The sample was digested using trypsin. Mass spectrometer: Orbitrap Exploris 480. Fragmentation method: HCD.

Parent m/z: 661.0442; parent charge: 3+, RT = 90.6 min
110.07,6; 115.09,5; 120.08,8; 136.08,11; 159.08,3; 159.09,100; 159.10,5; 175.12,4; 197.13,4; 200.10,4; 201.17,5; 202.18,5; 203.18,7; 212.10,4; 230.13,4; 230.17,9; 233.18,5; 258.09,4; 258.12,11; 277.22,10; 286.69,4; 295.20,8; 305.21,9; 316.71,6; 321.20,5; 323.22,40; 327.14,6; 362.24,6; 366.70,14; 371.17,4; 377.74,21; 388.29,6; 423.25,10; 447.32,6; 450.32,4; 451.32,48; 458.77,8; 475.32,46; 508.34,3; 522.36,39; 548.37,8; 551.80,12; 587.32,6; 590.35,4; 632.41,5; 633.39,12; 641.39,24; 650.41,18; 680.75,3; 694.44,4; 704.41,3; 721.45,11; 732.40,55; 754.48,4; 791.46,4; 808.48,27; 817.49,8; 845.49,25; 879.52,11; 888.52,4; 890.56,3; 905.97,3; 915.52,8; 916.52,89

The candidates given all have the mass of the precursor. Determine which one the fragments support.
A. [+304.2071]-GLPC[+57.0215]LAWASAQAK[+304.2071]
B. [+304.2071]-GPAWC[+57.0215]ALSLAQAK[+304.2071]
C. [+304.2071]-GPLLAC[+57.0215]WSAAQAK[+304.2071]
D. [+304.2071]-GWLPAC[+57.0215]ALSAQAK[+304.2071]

Select A ([+304.2071]-GLPC[+57.0215]LAWASAQAK[+304.2071]). Per candidate, the matched b and y ions number 11 for A, 5 for B, 7 for C and 6 for D.

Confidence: 99%
Explained peaks:
* 159.08 = int AS
* 159.09 = W immonium
* 200.10 = int AQ
* 230.13 = int AW-CO
* 258.09 = int PC[+57.0215]
* 258.12 = int AW
* 305.21 = intact tag
* 362.24 = b1+
* 371.17 = int LPC[+57.0215]
* 447.32 = a2+
* 451.32 = y1+
* 475.32 = b2+
* 522.36 = y2+
* 632.41 = y3-H2O+
* 633.39 = y3-NH3+
* 650.41 = y3+
* 704.41 = a4+
* 721.45 = y4+
* 732.40 = b4+
* 791.46 = y5-NH3+
* 808.48 = y5+
* 817.49 = a5+
* 845.49 = b5+
* 879.52 = y6+
* 888.52 = a6+
* 916.52 = b6+